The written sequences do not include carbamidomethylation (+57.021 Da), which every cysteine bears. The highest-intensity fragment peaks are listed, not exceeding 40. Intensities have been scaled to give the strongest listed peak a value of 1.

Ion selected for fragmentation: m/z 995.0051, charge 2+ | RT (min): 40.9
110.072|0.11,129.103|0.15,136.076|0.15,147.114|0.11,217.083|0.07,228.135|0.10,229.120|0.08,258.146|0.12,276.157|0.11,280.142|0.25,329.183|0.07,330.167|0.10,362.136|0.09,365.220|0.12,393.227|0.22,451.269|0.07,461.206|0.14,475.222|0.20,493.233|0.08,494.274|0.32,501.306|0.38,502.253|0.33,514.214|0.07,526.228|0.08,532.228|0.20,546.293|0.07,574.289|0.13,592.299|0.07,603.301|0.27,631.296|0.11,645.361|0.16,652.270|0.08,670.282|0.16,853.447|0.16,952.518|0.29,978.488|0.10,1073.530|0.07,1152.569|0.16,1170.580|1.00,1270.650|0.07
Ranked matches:
1. LDYTVQVPGAGQDGSPGLSK (highly likely, 90%)
Elemental formula: C86H137N23O31
Precursor mass error: +5.3 ppm
Intensity explained: 45%
Source protein: Glycine N-methyltransferase (GNMT, Q14749)
Species: Homo sapiens
Observed mass: 1987.996 Da
Annotation: 1170.580 [y13], 501.306 [y5], 475.222 [b4-H2O], 645.361 [y7], 1152.569 [y13-H2O], 136.076 [immonium Y], 129.103 [y1-H2O], 574.289 [b5-H2O], 258.146 [int. GLS], 147.114 [y1], 229.120 [b2], 493.233 [b4], 526.228 [int. PGAGQD], 329.183 [int. TVQ], 1073.530 [y12], 592.299 [b5]

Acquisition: Biological source: Homo sapiens. The sample: clinical group: histologically normal; time: adult; material: liver; extract: basic reversed-phase peptide fractionation; method: basic reversed-phase fractionation, LTQ Orbitrap Velos; fraction: 07. Fragmentation = HCD.